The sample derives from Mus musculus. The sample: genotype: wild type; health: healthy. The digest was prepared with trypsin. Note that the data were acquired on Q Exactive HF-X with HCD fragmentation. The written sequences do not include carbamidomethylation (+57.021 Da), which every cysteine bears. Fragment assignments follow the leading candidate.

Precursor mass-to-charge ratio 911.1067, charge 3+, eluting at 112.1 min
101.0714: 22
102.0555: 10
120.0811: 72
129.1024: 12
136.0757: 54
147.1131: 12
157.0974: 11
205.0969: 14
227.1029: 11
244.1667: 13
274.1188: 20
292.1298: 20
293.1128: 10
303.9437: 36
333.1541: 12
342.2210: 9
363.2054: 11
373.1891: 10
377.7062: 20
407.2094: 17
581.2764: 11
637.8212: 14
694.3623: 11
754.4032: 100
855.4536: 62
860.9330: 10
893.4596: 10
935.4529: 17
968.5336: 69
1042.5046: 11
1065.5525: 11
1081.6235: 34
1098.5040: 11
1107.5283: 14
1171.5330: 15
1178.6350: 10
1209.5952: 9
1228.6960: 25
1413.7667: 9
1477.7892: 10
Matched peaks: y3 at 407.2094 | y6 at 754.4032 | y6 2+ at 377.7062 | y7 at 855.4536 | y8 at 968.5336 | y9 at 1081.6235 | y10 at 1228.6960 | y12 at 1413.7667 | y14 2+ at 860.9330 | y17 2+ at 1042.5046 | b2 at 205.0969 | b3 at 292.1298 | y18-NH3 2+ at 1098.5040 | b3-H2O at 274.1188 | b4-H2O at 373.1891 | int EY at 293.1128 | int FGQ at 333.1541 | imm. Q at 101.0714 | imm. E at 102.0555 | imm. F at 120.0811 | imm. Y at 136.0757
Putative IDs:
1) FGSVQEYEACFGQFILTPHIMTR, probability 0.99
Modifications: only the fixed ones
Elemental formula: C124H183N31O35S2
Monoisotopic mass: 2730.2934 Da
Mass error: +1.8 ppm
Bond coverage: 11 of 22
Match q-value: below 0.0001
Observed mass: 2730.298 Da
Stretches of unproven order: F1-G2, V4-E6, Y7-A9, C10-F11, G12-Q13, P18-I20, M21-R23